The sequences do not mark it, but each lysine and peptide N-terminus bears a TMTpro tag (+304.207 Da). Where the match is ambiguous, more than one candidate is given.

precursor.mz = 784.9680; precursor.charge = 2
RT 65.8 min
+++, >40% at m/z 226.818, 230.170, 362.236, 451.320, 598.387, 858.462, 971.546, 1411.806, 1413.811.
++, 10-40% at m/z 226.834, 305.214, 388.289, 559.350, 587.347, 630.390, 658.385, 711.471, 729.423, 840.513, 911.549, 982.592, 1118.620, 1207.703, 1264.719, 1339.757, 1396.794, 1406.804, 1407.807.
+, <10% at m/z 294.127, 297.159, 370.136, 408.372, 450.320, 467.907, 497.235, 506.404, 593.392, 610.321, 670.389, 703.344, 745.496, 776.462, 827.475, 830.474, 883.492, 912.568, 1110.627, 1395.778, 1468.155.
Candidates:
#1 GPQAAEIFK | confident, 99%
Chemical formula: C60[13C]14H119N13[15N]4O19
Theoretical neutral mass: 1567.9219 Da
Share of listed intensity explained: 55%
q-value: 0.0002
Stretches of unproven order: P2-Q3
What each peak is:
858.462	b(6)
451.320	y(1)
598.387	y(2)
971.546	b(7)
362.236	b(1)
729.423	b(5)
658.385	b(4)
587.347	b(3)
711.471	y(3)
911.549	y(5)
840.513	y(4)
305.214	intact tag
1207.703	y(8)
982.592	y(6)
1118.620	b(8)
630.390	a(4)
559.350	a(3)
776.462	precursor-NH3²⁺
497.235	int PQAAE
610.321	int PQAAEI
830.474	a(6)

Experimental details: The sample was digested using trypsin. Tandem mass spectra were obtained on Orbitrap Fusion Lumos.